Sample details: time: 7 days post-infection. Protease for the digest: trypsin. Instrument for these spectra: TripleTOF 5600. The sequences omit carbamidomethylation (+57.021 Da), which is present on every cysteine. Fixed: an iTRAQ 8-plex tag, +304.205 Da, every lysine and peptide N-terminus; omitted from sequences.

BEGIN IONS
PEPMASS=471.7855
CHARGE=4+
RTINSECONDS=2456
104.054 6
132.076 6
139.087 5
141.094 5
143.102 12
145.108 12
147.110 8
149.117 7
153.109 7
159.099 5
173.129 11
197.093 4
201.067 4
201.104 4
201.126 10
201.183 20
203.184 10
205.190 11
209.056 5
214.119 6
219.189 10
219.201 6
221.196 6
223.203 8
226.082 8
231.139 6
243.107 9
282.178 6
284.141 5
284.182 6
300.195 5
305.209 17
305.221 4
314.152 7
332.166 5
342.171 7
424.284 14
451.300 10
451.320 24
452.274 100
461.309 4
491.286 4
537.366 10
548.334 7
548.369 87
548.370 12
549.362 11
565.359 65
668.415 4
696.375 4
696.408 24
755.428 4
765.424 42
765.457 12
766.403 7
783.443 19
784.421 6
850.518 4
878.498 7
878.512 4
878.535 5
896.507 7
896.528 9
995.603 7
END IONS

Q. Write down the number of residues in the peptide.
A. Residues: 11.

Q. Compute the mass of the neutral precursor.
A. Take the m/z, subtract 1.00728, multiply what remains by 4, and you get 1883.113 Da.

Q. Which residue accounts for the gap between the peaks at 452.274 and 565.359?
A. The separation is 113.085, consistent with leucine or isoleucine (L/I) at residue mass 113.084.

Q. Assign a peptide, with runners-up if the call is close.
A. FLMSLVNQVPK (0.99)

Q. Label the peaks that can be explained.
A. 451.320 y1, 548.370 y2, 452.274 b1, 565.359 b2, 696.408 b3, 783.443 b4, 896.528 b5, 995.603 b6, 765.424 b4-H2O, 878.512 b5-H2O, 424.284 a1, 537.366 a2, 668.415 a3, 173.129 int. SL-CO, 201.126 int. SL, 214.119 int. VN, 300.195 int. SLV, 314.152 int. LMS-H2O, 332.166 int. LMS, 104.054 Imm-M

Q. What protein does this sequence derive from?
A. Eukaryotic translation initiation factor 3 subunit F (EIF3F, A0ABI7ZN40), residues 319 to 329.

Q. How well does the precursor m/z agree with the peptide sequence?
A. The theoretical value, m/z 471.7864, yields a relative error of -1.9 ppm.